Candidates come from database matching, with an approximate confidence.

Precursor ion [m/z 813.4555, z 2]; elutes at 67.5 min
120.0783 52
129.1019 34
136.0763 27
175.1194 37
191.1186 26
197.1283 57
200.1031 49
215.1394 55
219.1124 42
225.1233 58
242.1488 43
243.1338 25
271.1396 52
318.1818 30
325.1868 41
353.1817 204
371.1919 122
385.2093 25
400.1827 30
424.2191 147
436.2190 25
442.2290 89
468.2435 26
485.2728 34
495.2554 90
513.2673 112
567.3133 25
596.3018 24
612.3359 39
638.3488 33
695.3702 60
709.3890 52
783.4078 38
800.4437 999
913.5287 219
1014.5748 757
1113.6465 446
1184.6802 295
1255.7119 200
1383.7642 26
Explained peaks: y1 +R = 175.1194; y7 = 800.4437; y8 +I = 913.5287; y9 +T = 1014.5748; y10 +V = 1113.6465; y11 +A = 1184.6802; y12 +A = 1255.7119; y13 +Q = 1383.7642; b2 +EI = 243.1338; b3 +Q = 371.1919; b4 +A = 442.2290; b5 +A = 513.2673; b6 +V = 612.3359; b2-H2O = 225.1233; b3-H2O = 353.1817; b4-H2O = 424.2191; b5-H2O = 495.2554; b7-H2O = 695.3702; a2 = 215.1394; a5 = 485.2728; internal PV = 197.1283; internal QA = 200.1031; internal IQ = 242.1488; internal QAA = 271.1396
ID: EIQAAVTIPVMAK(fo)AR [90%]
PTMs: formylation on K13; Molecular formula: C71H124N20O21S; Calculated monoisotopic mass: 1624.8971 Da; Mass error: -0.4 ppm; Intensity explained: 89%; Bond coverage: 8 of 14; Source protein: pyridoxal 5'-phosphate synthase (glutamine hydrolyzing) (SMACR_04671, A0A8S8ZUG5); Position in protein: 72-86; Taxon: Sordaria macrospora; Neutral mass: 1624.896 Da; Residues the ladder does not order: E1-I2, P9-A14

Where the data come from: The sample was taken from Sordaria macrospora. Experimental condition: strain: R19027 (wild type); genotype: wild type; genome: PRJNA391581; material: mycelium; time: 7 days; medium: BMM liquid medium; method: trypsin digestion, pH 8. Peptides were produced with trypsin as the protease.